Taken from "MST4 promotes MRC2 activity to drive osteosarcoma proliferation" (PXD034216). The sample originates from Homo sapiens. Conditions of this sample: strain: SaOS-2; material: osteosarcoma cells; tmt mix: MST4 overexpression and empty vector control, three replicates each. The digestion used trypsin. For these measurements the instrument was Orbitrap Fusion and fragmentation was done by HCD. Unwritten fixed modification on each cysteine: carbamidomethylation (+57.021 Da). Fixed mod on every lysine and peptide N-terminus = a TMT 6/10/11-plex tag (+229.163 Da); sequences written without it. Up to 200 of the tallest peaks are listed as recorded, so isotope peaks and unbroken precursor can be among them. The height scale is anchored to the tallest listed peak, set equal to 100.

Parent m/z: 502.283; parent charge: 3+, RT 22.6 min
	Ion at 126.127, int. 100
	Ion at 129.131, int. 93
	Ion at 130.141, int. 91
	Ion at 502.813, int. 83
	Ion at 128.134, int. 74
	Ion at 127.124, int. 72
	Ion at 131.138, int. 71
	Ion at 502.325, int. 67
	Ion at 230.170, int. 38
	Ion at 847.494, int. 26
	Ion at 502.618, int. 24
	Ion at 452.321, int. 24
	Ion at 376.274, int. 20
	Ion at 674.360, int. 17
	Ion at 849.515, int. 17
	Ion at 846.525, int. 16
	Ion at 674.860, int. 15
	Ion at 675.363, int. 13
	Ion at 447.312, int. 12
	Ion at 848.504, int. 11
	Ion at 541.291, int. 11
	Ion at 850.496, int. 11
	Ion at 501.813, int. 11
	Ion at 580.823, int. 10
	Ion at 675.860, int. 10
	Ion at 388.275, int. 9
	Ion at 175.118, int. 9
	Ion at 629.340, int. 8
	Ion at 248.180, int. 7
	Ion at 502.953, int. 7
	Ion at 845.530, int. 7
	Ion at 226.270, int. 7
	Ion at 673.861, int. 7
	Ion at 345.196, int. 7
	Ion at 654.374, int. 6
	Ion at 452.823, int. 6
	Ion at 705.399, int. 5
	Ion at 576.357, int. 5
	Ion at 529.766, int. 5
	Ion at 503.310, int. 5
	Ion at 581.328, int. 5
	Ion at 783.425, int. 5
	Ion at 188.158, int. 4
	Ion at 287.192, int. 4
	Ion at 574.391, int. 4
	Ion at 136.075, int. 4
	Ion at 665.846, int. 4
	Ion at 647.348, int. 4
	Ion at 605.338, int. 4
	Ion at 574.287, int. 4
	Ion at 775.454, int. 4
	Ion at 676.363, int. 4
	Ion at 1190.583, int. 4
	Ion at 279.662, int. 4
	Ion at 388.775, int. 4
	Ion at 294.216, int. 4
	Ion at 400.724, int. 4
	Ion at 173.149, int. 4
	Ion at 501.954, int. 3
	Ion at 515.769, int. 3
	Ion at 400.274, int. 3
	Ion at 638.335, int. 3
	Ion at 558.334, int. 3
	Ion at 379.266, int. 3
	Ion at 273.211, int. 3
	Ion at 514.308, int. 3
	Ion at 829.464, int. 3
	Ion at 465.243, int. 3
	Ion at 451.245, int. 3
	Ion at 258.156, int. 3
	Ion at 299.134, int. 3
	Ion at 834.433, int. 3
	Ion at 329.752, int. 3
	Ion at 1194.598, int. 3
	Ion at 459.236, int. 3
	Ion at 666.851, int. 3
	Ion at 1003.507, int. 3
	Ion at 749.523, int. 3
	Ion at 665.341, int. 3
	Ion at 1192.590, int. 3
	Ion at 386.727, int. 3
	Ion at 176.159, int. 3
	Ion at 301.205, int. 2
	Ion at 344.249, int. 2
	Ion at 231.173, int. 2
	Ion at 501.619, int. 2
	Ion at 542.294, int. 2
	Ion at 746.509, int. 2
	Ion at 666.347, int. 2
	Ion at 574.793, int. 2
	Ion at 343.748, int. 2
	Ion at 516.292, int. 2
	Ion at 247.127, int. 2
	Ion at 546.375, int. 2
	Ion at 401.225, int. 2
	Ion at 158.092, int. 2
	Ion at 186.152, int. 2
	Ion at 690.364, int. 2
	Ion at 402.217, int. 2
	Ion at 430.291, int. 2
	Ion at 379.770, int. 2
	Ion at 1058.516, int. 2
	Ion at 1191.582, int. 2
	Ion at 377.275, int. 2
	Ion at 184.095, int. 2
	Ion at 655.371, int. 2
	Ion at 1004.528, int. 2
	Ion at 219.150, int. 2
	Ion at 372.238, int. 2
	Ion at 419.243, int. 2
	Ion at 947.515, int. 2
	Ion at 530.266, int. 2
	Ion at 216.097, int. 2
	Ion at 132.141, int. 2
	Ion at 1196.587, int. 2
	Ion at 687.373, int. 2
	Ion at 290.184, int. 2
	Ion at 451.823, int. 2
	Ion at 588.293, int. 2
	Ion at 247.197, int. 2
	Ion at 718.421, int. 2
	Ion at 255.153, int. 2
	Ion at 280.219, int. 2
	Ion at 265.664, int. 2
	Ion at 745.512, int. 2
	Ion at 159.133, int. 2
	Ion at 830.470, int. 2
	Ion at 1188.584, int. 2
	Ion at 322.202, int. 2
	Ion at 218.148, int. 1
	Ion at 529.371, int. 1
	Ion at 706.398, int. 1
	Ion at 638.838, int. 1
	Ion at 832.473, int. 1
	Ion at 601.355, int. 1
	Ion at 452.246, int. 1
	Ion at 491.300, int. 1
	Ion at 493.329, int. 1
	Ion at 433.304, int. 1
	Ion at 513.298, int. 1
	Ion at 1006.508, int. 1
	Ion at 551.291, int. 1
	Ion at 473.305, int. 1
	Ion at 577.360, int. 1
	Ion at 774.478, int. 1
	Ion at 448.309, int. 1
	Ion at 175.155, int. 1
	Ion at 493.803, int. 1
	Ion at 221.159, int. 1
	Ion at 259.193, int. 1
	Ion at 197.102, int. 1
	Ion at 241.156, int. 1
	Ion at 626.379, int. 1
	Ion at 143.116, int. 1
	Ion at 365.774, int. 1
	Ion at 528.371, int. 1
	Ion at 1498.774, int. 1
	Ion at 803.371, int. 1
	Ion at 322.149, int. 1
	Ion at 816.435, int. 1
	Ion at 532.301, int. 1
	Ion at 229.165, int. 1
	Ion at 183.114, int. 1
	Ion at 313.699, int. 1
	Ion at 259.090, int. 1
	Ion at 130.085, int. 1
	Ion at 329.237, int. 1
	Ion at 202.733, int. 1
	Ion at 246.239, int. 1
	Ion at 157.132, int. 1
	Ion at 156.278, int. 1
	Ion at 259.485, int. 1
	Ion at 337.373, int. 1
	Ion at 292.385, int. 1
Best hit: DGRLEEEAK
How sure: 0.99
Molecular formula: C58[13C]8H111N15[15N]2O22
Theoretical neutral mass: 1503.8299 Da
Matched intensity: 51%
Backbone bonds with an ion: 8 of 8
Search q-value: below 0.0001
Protein's organism: Homo sapiens
Precursor neutral mass: 1503.827 Da
What each peak is:
376.274 y1
447.312 y2
576.357 y3
705.399 y4
834.433 y5
947.515 y6
580.823 y8++
345.196 b1
402.217 b2
279.662 b3++
400.724 b5++
465.243 b6++
1058.516 b7
529.766 b7++
430.291 y2-NH3
558.334 y3-H2O
687.373 y4-H2O
816.435 y5-H2O
541.291 b3-NH3
654.374 b4-NH3
783.425 b5-NH3
230.170 intact tag
126.127 tag reporter
127.124 tag reporter
128.134 tag reporter
129.131 tag reporter
130.141 tag reporter
131.138 tag reporter
132.141 tag reporter iso1
231.173 intact tag iso1
377.275 y1 iso1
401.225 b5++ iso1
530.266 b7++ iso1
542.294 b3-NH3 iso1
577.360 y3 iso1
581.328 y8++ iso1
706.398 y4 iso1